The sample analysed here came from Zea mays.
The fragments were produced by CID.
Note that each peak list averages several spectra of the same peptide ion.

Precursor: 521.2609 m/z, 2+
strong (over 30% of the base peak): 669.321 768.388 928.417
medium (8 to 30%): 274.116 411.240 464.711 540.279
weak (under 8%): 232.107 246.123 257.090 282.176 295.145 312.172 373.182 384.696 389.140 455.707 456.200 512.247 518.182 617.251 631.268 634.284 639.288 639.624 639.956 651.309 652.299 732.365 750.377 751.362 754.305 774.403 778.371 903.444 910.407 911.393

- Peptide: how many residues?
  Residue count: 8.

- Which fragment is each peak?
  246.123 = a2, 274.116 = b2, 295.145 = y2-NH3, 312.172 = y2, 373.182 = b3, 384.696 = y6 2+, 389.140 = int C[Carbamidomethyl]VE, 411.240 = y3, 455.707 = y7-H2O 2+, 456.200 = y7-NH3 2+, 464.711 = y7 2+, 512.247 = prec-H2O 2+, 518.182 = int C[Carbamidomethyl]VEE, 540.279 = y4, 631.268 = b5, 651.309 = y5-H2O, 652.299 = y5-NH3, 669.321 = y5, 750.377 = y6-H2O, 751.362 = y6-NH3, 768.388 = y6, 910.407 = y7-H2O, 911.393 = y7-NH3, 928.417 = y7

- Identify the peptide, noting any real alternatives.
  LC[Carbamidomethyl]VEEVHR
P(correct): 0.99
Other possibilities: nothing close

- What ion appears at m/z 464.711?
  That's y7 2+ at m/z 464.711, in other words the last 7 residues (CVEEVHR), charge 2+.

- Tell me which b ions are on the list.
  b2, b3 and b5.

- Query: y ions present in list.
  y2, y3, y4, y5, y6 and y7.